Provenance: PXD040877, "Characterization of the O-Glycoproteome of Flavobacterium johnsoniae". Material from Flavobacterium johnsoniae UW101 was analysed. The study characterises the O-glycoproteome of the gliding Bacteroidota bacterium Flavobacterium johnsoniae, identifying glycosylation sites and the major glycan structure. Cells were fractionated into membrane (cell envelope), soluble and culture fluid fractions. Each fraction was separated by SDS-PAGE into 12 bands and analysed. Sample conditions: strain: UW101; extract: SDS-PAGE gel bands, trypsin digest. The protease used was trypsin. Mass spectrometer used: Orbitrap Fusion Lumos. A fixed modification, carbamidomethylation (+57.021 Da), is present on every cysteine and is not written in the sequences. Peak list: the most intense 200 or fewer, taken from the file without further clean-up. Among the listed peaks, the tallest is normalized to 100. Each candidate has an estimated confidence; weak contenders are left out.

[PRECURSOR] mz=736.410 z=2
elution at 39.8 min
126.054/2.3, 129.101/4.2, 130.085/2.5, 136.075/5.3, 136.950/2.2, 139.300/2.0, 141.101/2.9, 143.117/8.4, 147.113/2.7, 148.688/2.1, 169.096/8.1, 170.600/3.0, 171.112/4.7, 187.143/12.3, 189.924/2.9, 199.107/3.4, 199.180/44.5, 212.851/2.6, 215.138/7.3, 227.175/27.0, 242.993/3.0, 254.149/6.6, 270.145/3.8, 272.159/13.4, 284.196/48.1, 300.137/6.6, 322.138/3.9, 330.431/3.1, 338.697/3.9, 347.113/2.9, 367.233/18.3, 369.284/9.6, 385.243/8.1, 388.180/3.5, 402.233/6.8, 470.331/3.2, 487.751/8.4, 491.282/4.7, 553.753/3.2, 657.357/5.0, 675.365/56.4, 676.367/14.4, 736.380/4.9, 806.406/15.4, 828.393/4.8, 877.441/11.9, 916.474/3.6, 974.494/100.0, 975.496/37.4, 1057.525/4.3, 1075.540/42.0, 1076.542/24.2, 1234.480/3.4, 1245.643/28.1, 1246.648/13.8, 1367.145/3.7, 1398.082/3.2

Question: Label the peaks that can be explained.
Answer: y(1)+ (147.11), y(5)+ (491.28), y(7)+ (675.37), y(8)+ (806.41), y(9)+ (877.44), y(10)+ (974.49), y(10)++ (487.75), y(11)+ (1075.54), y(13)+ (1245.64), b(2)+ (227.18), b(3)+ (284.20), y(1)-H2O+ (129.10), y(1)-NH3+ (130.09), y(7)-H2O+ (657.36), y(11)-H2O+ (1057.53), a(2)+ (199.18), int. PA-CO (141.10), int. IG-CO (143.12), int. PA (169.10), int. IG (171.11), int. IT-CO (187.14), int. TP (199.11), int. IT (215.14), int. GIT-H2O (254.15), int. TPA (270.15), int. GIT (272.16), int. PAM (300.14), int. IGIT (385.24), y(7)+ iso1 (676.37), y(10)+ iso1 (975.50), y(11)+ iso1 (1076.54), y(13)+ iso1 (1246.65)

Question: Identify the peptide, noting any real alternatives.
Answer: IIGITPAMPSGSSLK, probability 99%

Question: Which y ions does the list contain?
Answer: y1, y5, y7, y8, y9, y10, y11 and y13.